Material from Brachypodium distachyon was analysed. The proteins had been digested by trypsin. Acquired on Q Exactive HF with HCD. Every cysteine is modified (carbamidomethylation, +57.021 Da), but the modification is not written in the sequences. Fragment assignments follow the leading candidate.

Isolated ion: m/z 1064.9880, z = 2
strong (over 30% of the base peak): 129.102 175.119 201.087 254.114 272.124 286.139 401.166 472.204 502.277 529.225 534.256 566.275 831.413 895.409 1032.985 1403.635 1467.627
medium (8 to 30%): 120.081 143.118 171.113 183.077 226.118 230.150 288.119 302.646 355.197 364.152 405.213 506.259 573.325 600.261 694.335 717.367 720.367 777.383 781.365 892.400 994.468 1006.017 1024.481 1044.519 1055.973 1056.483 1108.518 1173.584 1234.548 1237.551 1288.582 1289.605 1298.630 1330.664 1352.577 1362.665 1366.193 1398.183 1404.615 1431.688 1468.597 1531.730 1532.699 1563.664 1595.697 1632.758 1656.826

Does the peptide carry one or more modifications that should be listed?
Yes, report oxidation on M17.

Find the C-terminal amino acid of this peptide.
That is arginine (R).

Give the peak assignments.
175.12 y1 +R
566.28 y4 +PFM(ox)
694.34 y5 +Q
781.37 y6 +S
895.41 y7 +N
994.47 y8 +V
1108.52 y9 +N
1237.55 y10 +E
1352.58 y11 +D
1467.63 y12 +D
1595.70 y13 +K
171.11 b2 +GL
286.14 b3 +D
534.26 b5 +FT
777.38 b7 +KD
892.40 b8 +D
1234.55 b11 +ENV
1563.66 b14 +NSQ
502.28 y4-CH4SO
717.37 y6-CH4SO
831.41 y7-CH4SO
1044.52 y9-CH4SO
1288.58 y11-CH4SO
1632.76 y14-CH4SO
143.12 a2
506.26 a5
1032.99 p-CH4SO++
1055.97 p-H2O++
1056.48 p-NH3++
364.15 DFT internal
120.08 imm(F)

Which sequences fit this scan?
  GLDFTKDDENVNSQPFM(ox)R, 99%

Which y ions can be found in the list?
y1, y4, y5, y6, y7, y8, y9, y10, y11, y12 and y13.

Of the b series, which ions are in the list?
b2, b3, b5, b7, b8, b11 and b14.

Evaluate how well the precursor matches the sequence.
The m/z calculates to 1064.9838, so the error is +3.9 ppm.

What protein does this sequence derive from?
Ribulose bisphosphate carboxylase large chain (rbcL, B3TN59), residues 196 to 213; the same sequence is also encoded elsewhere (other genes: 3).